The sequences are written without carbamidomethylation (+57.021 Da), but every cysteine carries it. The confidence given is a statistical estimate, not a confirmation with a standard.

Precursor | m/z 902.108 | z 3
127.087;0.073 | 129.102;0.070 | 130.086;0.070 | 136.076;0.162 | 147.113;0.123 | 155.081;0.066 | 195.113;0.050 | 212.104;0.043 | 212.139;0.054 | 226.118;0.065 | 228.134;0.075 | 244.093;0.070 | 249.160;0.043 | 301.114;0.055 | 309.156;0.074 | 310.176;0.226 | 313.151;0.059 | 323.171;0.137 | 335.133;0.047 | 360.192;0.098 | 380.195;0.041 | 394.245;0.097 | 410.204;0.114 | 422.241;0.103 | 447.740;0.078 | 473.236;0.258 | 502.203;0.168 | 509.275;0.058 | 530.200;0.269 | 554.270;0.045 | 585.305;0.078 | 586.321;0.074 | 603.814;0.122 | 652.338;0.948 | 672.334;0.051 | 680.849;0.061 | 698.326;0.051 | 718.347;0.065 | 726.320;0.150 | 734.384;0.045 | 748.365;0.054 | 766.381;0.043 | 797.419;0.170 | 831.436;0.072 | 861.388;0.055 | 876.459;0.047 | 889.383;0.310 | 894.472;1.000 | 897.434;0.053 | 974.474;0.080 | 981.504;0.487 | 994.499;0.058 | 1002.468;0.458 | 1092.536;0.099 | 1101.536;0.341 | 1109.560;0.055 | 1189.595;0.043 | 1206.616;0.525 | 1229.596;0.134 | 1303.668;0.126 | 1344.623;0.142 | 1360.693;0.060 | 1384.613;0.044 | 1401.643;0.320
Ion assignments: 127.09 -> int GP-CO, 129.10 -> y1-H2O, 130.09 -> y1-NH3, 136.08 -> Imm-Y, 147.11 -> y1, 155.08 -> int GP, 195.11 -> int PP, 212.10 -> int PN, 226.12 -> int PQ, 228.13 -> int VQ, 244.09 -> int QD, 301.11 -> int QDG, 309.16 -> int PPN, 310.18 -> y2, 313.15 -> int PQS, 323.17 -> int PPQ, 360.19 -> int PVY, 380.20 -> int GPPQ, 410.20 -> int PPQS, 422.24 -> int PPNI, 447.74 -> y7^2+, 473.24 -> y3, 502.20 -> a5, 530.20 -> b5, 585.31 -> int PPNIY, 586.32 -> y4, 603.81 -> y10^2+, 652.34 -> y11^2+, 672.33 -> y12-NH3^2+, 680.85 -> y12^2+, 698.33 -> a7, 726.32 -> b7, 748.37 -> int PPNIYY, 797.42 -> y6, 861.39 -> a8, 889.38 -> b8, 894.47 -> y7, 974.47 -> a9, 981.50 -> y8, 1002.47 -> b9, 1092.54 -> y9-NH3, 1101.54 -> b10, 1109.56 -> y9, 1189.60 -> y10-NH3, 1206.62 -> y10, 1229.60 -> b11, 1303.67 -> y11, 1344.62 -> b12, 1360.69 -> y12, 1384.61 -> b13-NH3, 1401.64 -> b13
Top hit: GDYGHPVYIVQDGPPQSPPNIYYK
Probability: 99%
Formula: C126H178N30O37; Theoretical neutral mass: 2703.2969 Da; Protein: Ephrin-B3 (EFNB3, Q15768); Position in protein: 316-339; Neutral mass: 2703.302 Da; Order not shown by the fragments: G1-H5, P6-V7, P19-N20

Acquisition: This one is from Homo sapiens. Acquired with HCD fragmentation.